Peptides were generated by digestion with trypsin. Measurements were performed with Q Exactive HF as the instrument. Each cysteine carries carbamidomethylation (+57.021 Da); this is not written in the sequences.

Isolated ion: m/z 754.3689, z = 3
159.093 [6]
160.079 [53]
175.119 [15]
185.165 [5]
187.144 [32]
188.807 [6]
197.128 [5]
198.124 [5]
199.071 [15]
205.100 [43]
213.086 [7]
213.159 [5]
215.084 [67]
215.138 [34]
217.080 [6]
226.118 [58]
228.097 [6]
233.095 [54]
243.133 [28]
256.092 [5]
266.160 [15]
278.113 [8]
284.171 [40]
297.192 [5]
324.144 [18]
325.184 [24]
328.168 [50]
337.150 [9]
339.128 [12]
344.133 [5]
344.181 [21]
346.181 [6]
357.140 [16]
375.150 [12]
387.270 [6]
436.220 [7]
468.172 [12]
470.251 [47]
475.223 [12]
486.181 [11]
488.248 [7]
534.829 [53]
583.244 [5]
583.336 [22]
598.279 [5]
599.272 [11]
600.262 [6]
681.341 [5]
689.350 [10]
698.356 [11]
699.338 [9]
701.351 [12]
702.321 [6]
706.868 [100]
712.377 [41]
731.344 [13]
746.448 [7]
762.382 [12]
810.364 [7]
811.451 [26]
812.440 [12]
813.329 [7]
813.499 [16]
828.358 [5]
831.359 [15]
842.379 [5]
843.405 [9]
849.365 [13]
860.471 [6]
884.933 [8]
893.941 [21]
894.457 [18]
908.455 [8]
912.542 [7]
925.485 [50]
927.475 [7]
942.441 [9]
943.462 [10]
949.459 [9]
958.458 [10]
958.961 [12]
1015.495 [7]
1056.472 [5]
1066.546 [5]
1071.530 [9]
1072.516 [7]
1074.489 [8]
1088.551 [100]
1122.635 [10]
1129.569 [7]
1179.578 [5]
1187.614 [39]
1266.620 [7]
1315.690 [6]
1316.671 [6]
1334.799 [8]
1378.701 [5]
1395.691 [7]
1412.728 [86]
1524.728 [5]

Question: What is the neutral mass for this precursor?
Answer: It is 2260.085 Da, since (m/z − 1.00728) × 3 gives that value.

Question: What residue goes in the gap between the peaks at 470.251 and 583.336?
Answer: The match is leucine or isoleucine (L/I): gap 113.085, residue mass 113.084.

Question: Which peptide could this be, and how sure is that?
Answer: MTIETGSEPQVYNVEIWHK, almost certain

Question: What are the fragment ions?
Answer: [(284.171, "y2"), (470.251, "y3"), (583.336, "y4"), (712.377, "y5"), (811.451, "y6"), (925.485, "y7"), (1088.551, "y8"), (1187.614, "y9"), (1315.690, "y10"), (1412.728, "y11"), (706.868, "y11^2"), (843.405, "y14^2"), (893.941, "y15^2"), (958.458, "y16^2"), (233.095, "b2"), (346.181, "b3"), (475.223, "b4"), (849.365, "b8"), (1074.489, "b10"), (266.160, "y2-H2O"), (908.455, "y7-NH3"), (1071.530, "y8-NH3"), (1395.691, "y11-NH3"), (698.356, "y11-NH3^2"), (1524.728, "y12-NH3"), (762.382, "y12-H2O^2"), (884.933, "y15-H2O^2"), (949.459, "y16-H2O^2"), (215.084, "b2-H2O"), (328.168, "b3-H2O"), (702.321, "b7-H2O"), (831.359, "b8-H2O"), (1056.472, "b10-H2O"), (205.100, "a2"), (187.144, "int. TI-CO"), (197.128, "int. TI-H2O"), (198.124, "int. PQ-CO"), (199.071, "int. SE-H2O"), (215.138, "int. TI"), (217.080, "int. SE"), (226.118, "int. PQ"), (243.133, "int. IE"), (278.113, "int. YN"), (324.144, "int. WH"), (325.184, "int. PQV"), (344.181, "int. TIE"), (375.150, "int. ETGS"), (488.248, "int. PQVY"), (159.093, "imm. W"), (958.961, "y16^2 13C")]